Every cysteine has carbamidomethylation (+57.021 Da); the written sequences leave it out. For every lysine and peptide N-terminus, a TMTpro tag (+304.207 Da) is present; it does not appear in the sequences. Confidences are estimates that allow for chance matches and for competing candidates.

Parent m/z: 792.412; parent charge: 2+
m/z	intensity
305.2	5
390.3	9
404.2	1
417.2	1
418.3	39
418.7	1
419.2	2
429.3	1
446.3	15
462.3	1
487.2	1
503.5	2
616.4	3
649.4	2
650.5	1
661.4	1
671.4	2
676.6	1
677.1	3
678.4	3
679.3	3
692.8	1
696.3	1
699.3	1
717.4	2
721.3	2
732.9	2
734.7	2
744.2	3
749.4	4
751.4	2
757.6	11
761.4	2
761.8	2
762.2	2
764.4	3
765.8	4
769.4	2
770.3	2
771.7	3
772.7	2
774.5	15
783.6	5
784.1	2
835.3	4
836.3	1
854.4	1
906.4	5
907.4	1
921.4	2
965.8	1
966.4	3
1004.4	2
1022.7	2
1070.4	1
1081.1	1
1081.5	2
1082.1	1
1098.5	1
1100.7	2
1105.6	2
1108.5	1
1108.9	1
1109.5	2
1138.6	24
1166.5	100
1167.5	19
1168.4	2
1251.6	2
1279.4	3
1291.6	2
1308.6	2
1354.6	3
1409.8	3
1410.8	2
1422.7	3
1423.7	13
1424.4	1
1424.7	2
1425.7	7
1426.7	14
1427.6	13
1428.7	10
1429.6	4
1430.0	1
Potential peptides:
* LPYAGGCDLGTR [50%]
* IPYAGGCDLGTR [50%]
These differ only by I and L, which have the same mass.
Marked peaks (best match): 390.3 (a1); 418.3 (b1); 446.3 (y4); 678.4 (b3); 721.3 (y6); 749.4 (b4); 783.6 (p-18(2+)); 835.3 (y8); 836.3 (y8 iso1); 906.4 (y9); 907.4 (y9 iso1); 1138.6 (b8); 1166.5 (y11); 1167.5 (y11 iso1); 1409.8 (b11); 1410.8 (b11 iso1)

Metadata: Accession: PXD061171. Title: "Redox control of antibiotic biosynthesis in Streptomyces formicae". The sample is from Streptomyces formicae. Conditions of this sample: material: whole-cell biomass; medium: SFM agar; time: 5 days growth. Digest: trypsin. MS instrument: Orbitrap Eclipse | fragmentation: CID. The fragment scans are low resolution (about ±0.5 m/z).